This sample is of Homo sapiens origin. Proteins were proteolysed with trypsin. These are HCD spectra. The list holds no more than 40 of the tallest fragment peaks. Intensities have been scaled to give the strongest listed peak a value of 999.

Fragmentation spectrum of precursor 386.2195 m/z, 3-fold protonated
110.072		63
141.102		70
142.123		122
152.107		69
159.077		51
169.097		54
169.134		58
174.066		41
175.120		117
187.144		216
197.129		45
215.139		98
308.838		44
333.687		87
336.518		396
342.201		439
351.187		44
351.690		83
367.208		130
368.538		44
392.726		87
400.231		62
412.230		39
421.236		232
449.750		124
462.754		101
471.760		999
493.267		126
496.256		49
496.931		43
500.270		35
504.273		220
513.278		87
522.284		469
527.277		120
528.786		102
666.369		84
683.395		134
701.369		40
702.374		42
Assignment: LTTGTPASPRR
Estimated probability: 99%
Modified residues: none
Theoretical neutral mass: 1155.6360 Da
Protein: GAS2-like protein 1 (GAS2L1, Q99501)
Protein positions: 387-397
Species: Homo sapiens
Observed mass: 1155.637 Da
Order not fixed by the main ion series: P6-R10
Peak assignments: 471.76 = y9++; 522.28 = y10++; 342.20 = y6++; 421.24 = y8++; 187.14 = a2; 683.40 = y6; 175.12 = y1; 462.75 = y9-H2O++; 215.14 = b2; 333.69 = y6-NH3++; 392.73 = y7++; 513.28 = y10-H2O++; 666.37 = y6-NH3; 141.10 = PA-CO internal; 169.10 = PA internal; 159.08 = TG internal; 197.13 = b2-H2O; 412.23 = y8-H2O++